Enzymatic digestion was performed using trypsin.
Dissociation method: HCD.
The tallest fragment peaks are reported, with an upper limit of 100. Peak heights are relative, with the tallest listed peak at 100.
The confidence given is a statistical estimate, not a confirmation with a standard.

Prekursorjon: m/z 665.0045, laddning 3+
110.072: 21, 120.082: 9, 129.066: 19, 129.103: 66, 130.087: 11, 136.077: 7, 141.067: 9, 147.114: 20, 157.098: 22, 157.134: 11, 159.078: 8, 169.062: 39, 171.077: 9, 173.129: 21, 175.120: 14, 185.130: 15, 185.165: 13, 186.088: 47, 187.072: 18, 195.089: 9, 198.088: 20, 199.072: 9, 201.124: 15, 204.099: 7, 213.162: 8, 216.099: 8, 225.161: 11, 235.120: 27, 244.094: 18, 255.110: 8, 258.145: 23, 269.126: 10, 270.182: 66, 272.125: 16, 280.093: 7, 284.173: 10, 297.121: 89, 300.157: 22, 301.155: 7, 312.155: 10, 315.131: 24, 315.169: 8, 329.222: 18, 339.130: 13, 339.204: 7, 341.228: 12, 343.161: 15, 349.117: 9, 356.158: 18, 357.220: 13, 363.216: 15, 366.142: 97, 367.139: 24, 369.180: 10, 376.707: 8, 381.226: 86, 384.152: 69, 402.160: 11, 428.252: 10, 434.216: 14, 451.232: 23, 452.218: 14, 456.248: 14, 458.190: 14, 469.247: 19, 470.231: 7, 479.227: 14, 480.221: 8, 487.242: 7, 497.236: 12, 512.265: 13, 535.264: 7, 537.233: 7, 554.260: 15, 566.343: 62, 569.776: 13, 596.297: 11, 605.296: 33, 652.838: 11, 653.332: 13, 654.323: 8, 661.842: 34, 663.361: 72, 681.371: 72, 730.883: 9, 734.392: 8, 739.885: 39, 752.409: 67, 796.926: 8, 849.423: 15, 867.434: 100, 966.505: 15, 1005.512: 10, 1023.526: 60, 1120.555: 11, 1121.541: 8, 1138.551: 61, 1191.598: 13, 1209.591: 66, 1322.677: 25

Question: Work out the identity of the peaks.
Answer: y8+ 867.434 | b3-H2O+ 297.121 | y3+ 381.226 | y6+ 681.371 | b4-H2O+ 384.152 | y7+ 752.409 | y1-H2O+ 129.103 | internal IGV 270.182 | y12+ 1209.591 | y5+ 566.343 | y11+ 1138.551 | y10+ 1023.526 | internal GQ 186.088 | y15++ 739.885 | b2-H2O+ 169.062 | y13++ 661.842 | y12++ 605.296 | internal PH 235.120 | y13+ 1322.677 | b3+ 315.131 | internal SIG 258.145 | internal GV 157.098 | internal IAD 300.157 | internal SI-CO 173.129 | imm. H 110.072 | y1+ 147.114 | internal QS-H2O 198.088 | internal ADG 244.094 | b2+ 187.072 | internal DGV 272.125 | y9+ 966.505 | internal IA 185.130 | internal SI 201.124 | b6-H2O+ 554.260 | internal ADGV 343.161 | y8-H2O+ 849.423 | y3-H2O+ 363.216 | b7-H2O+ 653.332 | y11++ 569.776 | y10++ 512.265 | internal VI-CO 185.165 | b5-H2O+ 497.236 | y13-H2O++ 652.838 | internal IA-CO 157.134 | b4+ 402.160 | y1-NH3+ 130.087 | y12-H2O++ 596.297 | y2+ 284.173 | y10-H2O+ 1005.512 | y15-H2O++ 730.883 | y7++ 376.707 | internal VI 213.162 | a2+ 159.078 | internal QS 216.099

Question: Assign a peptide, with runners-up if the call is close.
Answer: EGQSIGVIADGVDAN[Deamidated]GKPHK
Probability correct: 99%

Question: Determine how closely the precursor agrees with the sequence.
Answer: From the calculated m/z, 665.0044, an error of +0.2 ppm follows.

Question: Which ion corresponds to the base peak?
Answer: m/z: 867.434 | Ion: y8+ | Description: the last 8 residues (DANGKPHK), charge 1+

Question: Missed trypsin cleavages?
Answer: No.

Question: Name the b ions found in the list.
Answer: b2, b3 and b4.